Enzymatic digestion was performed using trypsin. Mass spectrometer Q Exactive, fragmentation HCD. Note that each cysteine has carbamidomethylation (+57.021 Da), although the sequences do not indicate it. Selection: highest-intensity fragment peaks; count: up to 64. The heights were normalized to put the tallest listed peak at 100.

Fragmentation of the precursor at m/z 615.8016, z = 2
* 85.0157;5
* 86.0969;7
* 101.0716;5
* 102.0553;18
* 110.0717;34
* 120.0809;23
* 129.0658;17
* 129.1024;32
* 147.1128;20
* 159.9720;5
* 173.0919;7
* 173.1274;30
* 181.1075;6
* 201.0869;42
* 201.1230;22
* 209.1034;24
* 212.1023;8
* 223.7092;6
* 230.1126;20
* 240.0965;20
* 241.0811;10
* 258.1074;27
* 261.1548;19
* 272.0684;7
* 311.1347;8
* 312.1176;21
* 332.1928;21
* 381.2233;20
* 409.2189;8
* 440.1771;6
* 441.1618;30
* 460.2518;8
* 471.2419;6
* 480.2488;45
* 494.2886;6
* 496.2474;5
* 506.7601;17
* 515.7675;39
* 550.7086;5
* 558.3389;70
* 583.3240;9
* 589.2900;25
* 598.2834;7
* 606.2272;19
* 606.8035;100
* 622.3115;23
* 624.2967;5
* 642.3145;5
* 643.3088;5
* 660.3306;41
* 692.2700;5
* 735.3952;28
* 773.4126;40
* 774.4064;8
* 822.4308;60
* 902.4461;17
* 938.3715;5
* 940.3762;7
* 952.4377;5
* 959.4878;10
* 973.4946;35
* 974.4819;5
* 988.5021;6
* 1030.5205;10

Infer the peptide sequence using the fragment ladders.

The precursor sits at m/z 615.8016 with charge 2+, so the neutral mass is 1229.589 Da.

Starting from water plus a proton (19.018), the y series reads from the C-terminus:
y1 147.1128: +128.0950 = K
y2 261.1548: +114.0420 = N
y3 332.1928: +71.0380 = A
y4 460.2518: +128.0590 = Q
y5 589.2900: +129.0382 = E
y6 660.3306: +71.0406 = A
y7 773.4126: +113.0820 = L/I
y8 902.4461: +129.0335 = E
y9 973.4946: +71.0485 = A
MH+ - last y ion: 257.10 = a gap, perhaps A + W, or C(+57.02) + P, or E + Q

The b series is read from the N-terminus and starts from a proton (1.007):
b2 258.1074: +257.1001 = a gap, perhaps A + W, or C(+57.02) + P, or E + Q
b? 642.3145: +384.2071 = an open gap

These singly charged ions give only part of the sequence: <gap 257.1001>AELAEQANK. Mass does not tell L from I, so L stands for either.

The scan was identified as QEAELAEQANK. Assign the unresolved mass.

257.1001 = QE (calculated 257.101)
The peptide's calculated mass is 1229.589 Da.

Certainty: 0.99
Fragment annotation: 86.0969 [imm(L/I)], 101.0716 [a1], 102.0553 [imm(E)], 129.1024 [y1-H2O], 147.1128 [y1], 173.0919 [internal EA-CO], 201.0869 [internal EA], 230.1126 [a2], 240.0965 [b2-H2O], 241.0811 [b2-NH3], 258.1074 [b2], 261.1548 [y2], 311.1347 [b3-H2O], 312.1176 [b3-NH3], 332.1928 [y3], 440.1771 [b4-H2O], 441.1618 [b4-NH3], 460.2518 [y4], 589.2900 [y5], 606.8035 [prec-H2O++], 624.2967 [b6-H2O], 642.3145 [b6], 643.3088 [y6-NH3], 660.3306 [y6], 773.4126 [y7], 902.4461 [y8], 952.4377 [b9-H2O], 973.4946 [y9]